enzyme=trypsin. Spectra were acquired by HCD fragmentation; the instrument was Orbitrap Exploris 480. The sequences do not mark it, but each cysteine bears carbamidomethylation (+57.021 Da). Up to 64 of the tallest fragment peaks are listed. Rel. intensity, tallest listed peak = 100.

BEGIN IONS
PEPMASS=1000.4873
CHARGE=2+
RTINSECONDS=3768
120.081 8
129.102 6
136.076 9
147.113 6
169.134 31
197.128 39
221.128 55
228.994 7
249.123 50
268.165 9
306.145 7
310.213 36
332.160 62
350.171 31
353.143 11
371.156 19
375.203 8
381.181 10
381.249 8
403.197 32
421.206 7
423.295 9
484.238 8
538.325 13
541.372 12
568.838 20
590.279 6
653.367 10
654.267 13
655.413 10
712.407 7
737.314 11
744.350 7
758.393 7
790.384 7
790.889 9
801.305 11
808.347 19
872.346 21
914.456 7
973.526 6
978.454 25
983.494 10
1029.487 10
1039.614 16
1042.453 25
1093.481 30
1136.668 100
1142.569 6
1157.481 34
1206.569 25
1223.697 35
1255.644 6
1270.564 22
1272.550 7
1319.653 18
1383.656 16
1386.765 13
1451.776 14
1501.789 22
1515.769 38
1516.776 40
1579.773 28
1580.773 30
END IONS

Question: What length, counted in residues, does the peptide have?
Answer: Length: 19 residues.

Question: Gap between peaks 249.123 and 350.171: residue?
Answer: gap=101.048; residue=threonine (T); residue mass=101.048

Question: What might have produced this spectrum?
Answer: TFTAPVLIDGIAM[+15.9949]GSESM[+15.9949]K
Reliability: almost certain

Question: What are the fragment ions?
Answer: 147.11 = y1; 381.18 = y3; 654.27 = y6; 801.31 = y7; 872.35 = y8; 1042.45 = y10; 1157.48 = y11; 1270.56 = y12; 1383.66 = y13; 1579.77 = y15; 790.38 = y15++; 249.12 = b2; 350.17 = b3; 421.21 = b4; 129.10 = y1-H2O; 590.28 = y6-CH4SO; 737.31 = y7-CH4SO; 808.35 = y8-CH4SO; 978.45 = y10-CH4SO; 1093.48 = y11-CH4SO; 1206.57 = y12-CH4SO; 1319.65 = y13-CH4SO; 1515.77 = y15-CH4SO; 758.39 = y15-CH4SO++; 332.16 = b3-H2O; 403.20 = b4-H2O; 712.41 = b7-H2O; 221.13 = a2; 268.17 = APV internal; 310.21 = PVL internal; 381.25 = APVL internal; 423.30 = PVLI internal; 538.33 = PVLID internal; 120.08 = immonium F; 790.89 = y15++ 13C; 1516.78 = y15-CH4SO 13C; 1580.77 = y15 13C

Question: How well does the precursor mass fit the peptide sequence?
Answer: The m/z should be 1000.4894 in theory, so the error is -2.1 ppm.